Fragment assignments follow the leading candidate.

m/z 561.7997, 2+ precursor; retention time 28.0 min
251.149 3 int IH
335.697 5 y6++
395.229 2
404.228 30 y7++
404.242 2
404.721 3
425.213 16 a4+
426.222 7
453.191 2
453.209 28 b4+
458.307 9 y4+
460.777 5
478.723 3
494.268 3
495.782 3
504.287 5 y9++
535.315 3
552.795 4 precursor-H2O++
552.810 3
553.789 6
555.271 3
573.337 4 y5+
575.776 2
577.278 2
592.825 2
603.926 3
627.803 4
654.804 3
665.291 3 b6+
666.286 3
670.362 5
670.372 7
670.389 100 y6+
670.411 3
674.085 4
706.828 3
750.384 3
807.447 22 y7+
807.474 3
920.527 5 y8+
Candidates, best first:
- DSIHPDIVAR (99%)
PTMs: none; Molecular formula: C48H79N15O16; Explained intensity: 72%; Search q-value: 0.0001; From protein: Uncharacterized protein (NEF87_004809, A0ABY6I1E4); Residues: 154-163; Taxon: Candidatus Lokiarchaeum; Precursor neutral mass: 1121.585 Da

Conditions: The sample material stems from Candidatus Lokiarchaeum ossiferum. Recorded for this sample: material: formaldehyde-crosslinked cell lysate; treatment: anti-Lokiactin antibody pull-down; extract: immunoprecipitation, on-bead digest. Proteolysis was carried out with trypsin. The instrument was timsTOF HT.